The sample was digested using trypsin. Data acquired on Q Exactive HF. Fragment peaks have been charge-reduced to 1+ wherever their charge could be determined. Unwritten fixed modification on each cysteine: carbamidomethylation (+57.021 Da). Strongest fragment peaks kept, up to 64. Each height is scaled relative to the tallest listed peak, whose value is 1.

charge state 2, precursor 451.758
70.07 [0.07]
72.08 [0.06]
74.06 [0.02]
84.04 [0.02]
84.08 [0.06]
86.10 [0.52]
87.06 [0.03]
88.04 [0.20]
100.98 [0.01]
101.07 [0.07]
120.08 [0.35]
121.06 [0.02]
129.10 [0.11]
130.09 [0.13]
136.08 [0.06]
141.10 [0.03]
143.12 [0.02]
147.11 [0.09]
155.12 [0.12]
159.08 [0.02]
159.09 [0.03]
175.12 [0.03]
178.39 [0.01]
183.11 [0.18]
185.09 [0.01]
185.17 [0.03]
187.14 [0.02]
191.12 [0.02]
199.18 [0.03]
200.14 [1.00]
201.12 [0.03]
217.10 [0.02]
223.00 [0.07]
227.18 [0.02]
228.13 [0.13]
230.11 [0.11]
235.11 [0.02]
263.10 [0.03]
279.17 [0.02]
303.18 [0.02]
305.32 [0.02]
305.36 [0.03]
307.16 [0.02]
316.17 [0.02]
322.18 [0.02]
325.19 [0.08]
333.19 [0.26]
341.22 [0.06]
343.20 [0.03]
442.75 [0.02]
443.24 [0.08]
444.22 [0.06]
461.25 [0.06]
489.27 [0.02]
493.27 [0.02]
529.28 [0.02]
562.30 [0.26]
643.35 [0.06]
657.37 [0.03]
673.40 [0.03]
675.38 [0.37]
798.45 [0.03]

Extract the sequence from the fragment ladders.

The uncharged mass of the precursor at m/z 451.758 (2+) is 901.501 Da.

For the y series, read from the C-terminus and start from water plus a proton (19.018):
y1 147.11: +128.09 = K
y2 333.19: +186.08 = W
y3 461.25: +128.06 = Q
y4 562.30: +101.05 = T
y5 675.38: +113.08 = L/I
From the final y ion to the full peptide (MH+): 227.13 = possibly A + R, or L/I + N, or Q + V (order not shown)

Starting from a proton (1.007), the b series reads from the N-terminus:
b2 228.13: +227.12 = possibly A + R, or L/I + N, or Q + V (order not shown)
b3 341.22: +113.09 = L/I

These singly charged ions give only part of the sequence: (227.12 Da)LTQWK. Each L may be isoleucine.

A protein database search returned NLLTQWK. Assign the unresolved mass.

227.12 Da is NL, whose residues add up to 227.127.
Calculated mass 901.502 Da; observed 901.501 Da.

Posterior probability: 99%
Interpreted peaks:
ion	m/z
immonium T	74.06
immonium Q-17	84.04
immonium K-17	84.08
immonium L/I	86.10
a1	87.06
immonium Q	101.07
y1-18	129.10
y1-17	130.09
y1	147.11
immonium W	159.09
internal LL-28	199.18
a2	200.14
internal LL	227.18
b2	228.13
internal TQ	230.11
y2-17	316.17
internal LTQ-18	325.19
y2	333.19
b3	341.22
internal LTQ	343.20
parent-18^2+	442.75
parent-17^2+	443.24
y3-17	444.22
y3	461.25
internal LTQW	529.28
y4	562.30
y5-18	657.37
y5	675.38